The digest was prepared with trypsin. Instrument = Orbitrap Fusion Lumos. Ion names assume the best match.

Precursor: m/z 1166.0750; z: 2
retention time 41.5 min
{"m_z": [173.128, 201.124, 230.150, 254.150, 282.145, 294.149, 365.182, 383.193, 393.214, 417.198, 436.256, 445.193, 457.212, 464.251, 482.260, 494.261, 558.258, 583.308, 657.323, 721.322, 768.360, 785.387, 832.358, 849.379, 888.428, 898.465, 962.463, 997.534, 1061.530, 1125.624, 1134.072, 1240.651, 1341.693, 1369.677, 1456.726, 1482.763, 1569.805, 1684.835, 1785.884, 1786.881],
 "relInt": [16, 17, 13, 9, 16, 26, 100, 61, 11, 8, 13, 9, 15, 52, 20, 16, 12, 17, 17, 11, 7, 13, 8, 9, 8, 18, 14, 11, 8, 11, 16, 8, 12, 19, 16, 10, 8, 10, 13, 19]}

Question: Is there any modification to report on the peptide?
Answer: Yep: cyclisation to pyroglutamate on the N-terminus and oxidation on M19.

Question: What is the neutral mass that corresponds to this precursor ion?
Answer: Result 2330.135 Da; calc: (m/z − 1.00728) × 2.

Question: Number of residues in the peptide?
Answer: 20 residues long.

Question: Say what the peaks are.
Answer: b4-H2O 365.182 | b4 383.193 | b5-H2O 464.251 | y2 294.149 | b5 482.260 | b13 1369.677 | y15-CH4SO 13C 1786.881 | y7-CH4SO 898.465 | int VT 201.124 | y5-CH4SO 657.323 | b6 583.308 | b3 282.145 | int VT-CO 173.128 | y12-CH4SO 1456.726 | p-CH4SO²⁺ 1134.072 | y4-CH4SO 494.261 | y3 457.212 | y7 962.463 | y15-CH4SO 1785.884 | y6-CH4SO 785.387 | y2-CH4SO 230.150 | a13 1341.693 | y4 558.258 | y3-CH4SO 393.214 | y8-CH4SO 997.534 | y5 721.322 | y9-CH4SO 1125.624 | b14 1482.763 | y14-CH4SO 1684.835 | a3 254.150 | y6 849.379 | int TDLD 445.193 | int TVTD 417.198 | y6-NH3 832.358 | y8 1061.530 | y13-CH4SO 1569.805 | y10-CH4SO 1240.651

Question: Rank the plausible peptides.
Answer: [Gln->pyro-Glu]-QAVTVTDLDTDKVIQYTYM[Oxidation]K
Posterior probability: 0.99
Also possible: n/a

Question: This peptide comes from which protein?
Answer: Hypothetical lipoprotein (Fjoh_3502, A5FE60), residues 56 to 75.